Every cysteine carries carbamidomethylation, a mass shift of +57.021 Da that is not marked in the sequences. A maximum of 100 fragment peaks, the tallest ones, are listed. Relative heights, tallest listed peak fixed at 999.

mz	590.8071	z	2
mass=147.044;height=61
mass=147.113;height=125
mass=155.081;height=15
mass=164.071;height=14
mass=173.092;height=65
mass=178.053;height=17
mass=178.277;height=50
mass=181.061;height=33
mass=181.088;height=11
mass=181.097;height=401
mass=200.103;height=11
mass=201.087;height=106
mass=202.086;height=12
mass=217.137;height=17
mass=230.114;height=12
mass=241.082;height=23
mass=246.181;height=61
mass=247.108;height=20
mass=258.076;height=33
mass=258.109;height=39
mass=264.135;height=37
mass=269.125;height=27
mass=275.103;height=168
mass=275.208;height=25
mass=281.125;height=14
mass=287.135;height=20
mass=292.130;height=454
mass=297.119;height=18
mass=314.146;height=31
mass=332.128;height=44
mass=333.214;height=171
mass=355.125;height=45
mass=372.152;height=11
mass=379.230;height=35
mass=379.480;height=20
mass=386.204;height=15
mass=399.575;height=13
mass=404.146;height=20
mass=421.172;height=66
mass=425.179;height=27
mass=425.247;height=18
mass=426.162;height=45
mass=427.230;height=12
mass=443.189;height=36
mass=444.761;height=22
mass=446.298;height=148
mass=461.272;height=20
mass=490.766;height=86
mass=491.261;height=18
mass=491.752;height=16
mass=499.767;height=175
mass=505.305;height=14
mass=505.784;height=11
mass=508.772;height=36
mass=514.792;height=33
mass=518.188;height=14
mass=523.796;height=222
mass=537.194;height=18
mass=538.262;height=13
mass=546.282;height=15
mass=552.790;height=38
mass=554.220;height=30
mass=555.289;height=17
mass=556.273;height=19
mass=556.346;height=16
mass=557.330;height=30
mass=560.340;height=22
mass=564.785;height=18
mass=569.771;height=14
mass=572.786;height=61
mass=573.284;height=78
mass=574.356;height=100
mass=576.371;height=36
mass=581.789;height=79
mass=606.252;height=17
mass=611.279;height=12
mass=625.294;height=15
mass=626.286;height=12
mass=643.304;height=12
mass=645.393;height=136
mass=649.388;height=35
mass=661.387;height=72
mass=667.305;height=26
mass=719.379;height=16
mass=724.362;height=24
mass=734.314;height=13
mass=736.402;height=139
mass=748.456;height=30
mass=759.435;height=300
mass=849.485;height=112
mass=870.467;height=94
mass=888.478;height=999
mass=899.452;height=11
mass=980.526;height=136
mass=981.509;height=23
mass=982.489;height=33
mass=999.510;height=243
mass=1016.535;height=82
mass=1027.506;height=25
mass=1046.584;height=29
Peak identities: 147.113 = y1 +K | 275.208 = y2 +K | 576.371 = y5 +STL | 736.402 = y6 +C | 849.485 = y7 +L | 425.247 = y7++ | 980.526 = y8 +M | 490.766 = y8++ | 555.289 = y9++ +E | 201.087 = b2 +AE | 332.128 = b3 +M | 719.379 = y6-NH3 | 546.282 = y9-H2O++ | 173.092 = a2
Call: AEMLCSTLKK (prob. 90%)
Mods: only the fixed ones
Elemental formula: C49H89N13O16S2
Monoisotopic mass: 1179.5992 Da
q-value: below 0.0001
Measured neutral mass: 1179.600 Da
Looks chimeric with: YQENAQLSVK (2+, m/z 590.30): 246.181 = y2 | 292.130 = b2 | 333.214 = y3 | 421.172 = b3 | 446.298 = y4 | 574.356 = y5 | 606.252 = b5 | 645.393 = y6 | 734.314 = b6 | 759.435 = y7 | 888.478 = y8 | 1016.535 = y9

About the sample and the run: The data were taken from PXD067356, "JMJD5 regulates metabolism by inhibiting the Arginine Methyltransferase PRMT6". Organisms in this study: Homo sapiens and Mus musculus. Recorded for this sample: genotype: JMJD5 wild type. Protease: trypsin. Data were collected with HCD fragmentation on Orbitrap Fusion Lumos.